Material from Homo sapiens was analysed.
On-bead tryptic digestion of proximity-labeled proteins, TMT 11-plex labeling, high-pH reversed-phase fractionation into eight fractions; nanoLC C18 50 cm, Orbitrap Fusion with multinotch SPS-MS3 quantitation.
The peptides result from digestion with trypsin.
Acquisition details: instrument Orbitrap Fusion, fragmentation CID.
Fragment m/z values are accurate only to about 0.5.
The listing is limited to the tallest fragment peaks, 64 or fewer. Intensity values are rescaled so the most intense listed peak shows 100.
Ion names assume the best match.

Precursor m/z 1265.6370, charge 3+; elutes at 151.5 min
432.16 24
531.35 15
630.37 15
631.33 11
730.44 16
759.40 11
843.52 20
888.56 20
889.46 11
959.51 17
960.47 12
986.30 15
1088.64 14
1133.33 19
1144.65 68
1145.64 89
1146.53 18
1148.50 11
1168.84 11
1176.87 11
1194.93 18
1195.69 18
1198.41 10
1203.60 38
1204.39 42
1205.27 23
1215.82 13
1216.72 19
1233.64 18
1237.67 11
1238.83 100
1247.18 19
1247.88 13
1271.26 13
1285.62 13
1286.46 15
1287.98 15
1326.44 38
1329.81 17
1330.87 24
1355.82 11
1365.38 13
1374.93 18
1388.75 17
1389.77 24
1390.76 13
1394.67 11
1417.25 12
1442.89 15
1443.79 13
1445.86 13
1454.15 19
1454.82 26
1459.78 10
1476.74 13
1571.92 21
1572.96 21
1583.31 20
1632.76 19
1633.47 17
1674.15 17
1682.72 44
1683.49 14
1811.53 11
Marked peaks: 432.16 [y3+ +QER], 531.35 [y4+ +V], 630.37 [y5+ +V], 759.40 [y6+ +E], 888.56 [y7+ +E], 959.51 [y8+ +A], 1144.65 [y10+ +GQ], 1388.75 [y12+ +ML], 1459.78 [y13+ +A], 1176.87 [y21++], 1476.74 [y27++], 843.52 [b7+], 1215.82 [b11+], 1330.87 [b12+ +N(+0.98)], 1133.33 [b20++], 1168.84 [b21++ +A], 1204.39 [b22++ +A], 1583.31 [b29++], 1632.76 [b30++ +V], 1682.72 [b31++ +V], 986.30 [b18-H2O++], 730.44 [b6+ or y13++], 1326.44 [b24++ or y24++], 889.46 [y7+ isotope], 960.47 [y8+ isotope]
Suggested sequence: (+229.16)-ASGATILSTLAN(+0.98)LEGEETFEAAMLGQAEEVVQER, probability 25%; else (+229.16)-ASGATILSTLANLEGEETFEAAMLGQ(+0.98)AEEVVQER, probability 15%; else none of these, probability 60%
Positional isomers that this scan does not fully resolve.